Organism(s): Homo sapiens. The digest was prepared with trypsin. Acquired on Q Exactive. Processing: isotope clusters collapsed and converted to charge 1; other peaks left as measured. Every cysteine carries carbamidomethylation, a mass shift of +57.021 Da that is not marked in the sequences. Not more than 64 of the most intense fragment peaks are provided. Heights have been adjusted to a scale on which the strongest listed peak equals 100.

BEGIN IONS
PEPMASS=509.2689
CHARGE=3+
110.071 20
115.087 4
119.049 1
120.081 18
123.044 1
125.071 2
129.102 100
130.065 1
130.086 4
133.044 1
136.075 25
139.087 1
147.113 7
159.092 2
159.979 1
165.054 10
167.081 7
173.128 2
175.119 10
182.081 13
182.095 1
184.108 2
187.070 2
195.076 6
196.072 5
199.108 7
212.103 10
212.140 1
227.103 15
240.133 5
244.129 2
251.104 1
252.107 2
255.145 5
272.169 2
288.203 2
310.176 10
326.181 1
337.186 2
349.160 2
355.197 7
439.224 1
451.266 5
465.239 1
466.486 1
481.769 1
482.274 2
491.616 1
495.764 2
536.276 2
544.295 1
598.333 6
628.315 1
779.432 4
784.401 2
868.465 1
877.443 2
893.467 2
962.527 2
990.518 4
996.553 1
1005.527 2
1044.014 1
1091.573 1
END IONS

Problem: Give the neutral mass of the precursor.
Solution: Computed: 1524.785 Da. Method: (m/z − 1.00728) × 3.

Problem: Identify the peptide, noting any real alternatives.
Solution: PNHFRPAGLPEKY
Reliability: 99%
Could also be: none

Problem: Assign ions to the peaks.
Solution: 182.081 = y1 | 310.176 = y2 | 439.224 = y3 | 536.276 = y4 | 212.103 = b2 | 349.160 = b3 | 877.443 = b8 | 990.518 = b9 | 495.764 = b9++ | 544.295 = b10++ | 195.076 = b2-NH3 | 184.108 = a2 | 962.527 = a9 | 337.186 = internal-PEK-H2O | 355.197 = internal-PEK | 110.071 = imm(H) | 120.081 = imm(F) | 136.075 = imm(Y)